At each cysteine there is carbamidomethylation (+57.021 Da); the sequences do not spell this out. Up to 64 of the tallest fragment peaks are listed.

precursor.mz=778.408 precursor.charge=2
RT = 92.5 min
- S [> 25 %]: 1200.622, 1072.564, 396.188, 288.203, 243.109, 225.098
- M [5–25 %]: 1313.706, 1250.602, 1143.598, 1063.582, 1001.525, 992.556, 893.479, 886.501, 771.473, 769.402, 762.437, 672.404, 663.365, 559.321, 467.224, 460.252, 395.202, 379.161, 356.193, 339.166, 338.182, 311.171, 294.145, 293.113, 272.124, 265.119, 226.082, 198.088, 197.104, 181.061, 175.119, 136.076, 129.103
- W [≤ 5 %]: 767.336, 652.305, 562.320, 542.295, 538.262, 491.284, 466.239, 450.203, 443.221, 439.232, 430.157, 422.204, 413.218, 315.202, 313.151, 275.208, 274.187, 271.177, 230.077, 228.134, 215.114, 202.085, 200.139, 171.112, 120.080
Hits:
#1 QNIGAADDVIVGDIR [0.99]
Modified residues: none; Calculated mass: 1554.8002 Da; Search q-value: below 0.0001; From protein: NAD(P)-binding domain-containing protein (LOC100794855, C6THR8); Protein positions: 122-136; Stretches of unproven order: Q1-N2, G12-D13
Annotated peaks:
288.203: y2
1200.622: y12
243.109: b2
1072.564: y10
396.188: b4-NH3
225.098: b2-H2O
1001.525: y9
886.501: y8
771.473: y7
226.082: b2-NH3
672.404: y6
339.166: b3-NH3
559.321: y5
1313.706: y13
460.252: y4
175.119: y1
356.193: b3
1143.598: y11
467.224: b5-NH3
769.402: parent-H2O++
338.182: b3-H2O
272.124: internal-VGD
395.202: b4-H2O
1250.602: b13-H2O
538.262: b6-NH3
466.239: b5-H2O
171.112: internal-IG
200.139: internal-NI-CO
271.177: y2-NH3
652.305: b7-H2O
443.221: y4-NH3
542.295: y5-NH3
767.336: b8-H2O
413.218: b4
215.114: a2
228.134: internal-NI
Probably co-isolated: YEDNFDSTSNVAVMVTATDKK (3+, m/z 779.03): y2 275.208, b2 293.113, y4 491.284, y5 562.320, y6 663.365, y7 762.437, y8 893.479, y10 1063.582

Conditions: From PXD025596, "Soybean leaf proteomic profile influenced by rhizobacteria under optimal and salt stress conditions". The sample analysed here came from Glycine max. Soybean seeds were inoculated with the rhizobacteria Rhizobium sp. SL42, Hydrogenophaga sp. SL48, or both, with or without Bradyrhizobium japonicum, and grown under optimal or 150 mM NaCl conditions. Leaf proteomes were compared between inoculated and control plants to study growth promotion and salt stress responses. Sample details: material: leaf; setting: growth chamber, vermiculite; time: 28 days after planting. The proteins underwent trypsin digestion. Instrument of acquisition: Q Exactive HF.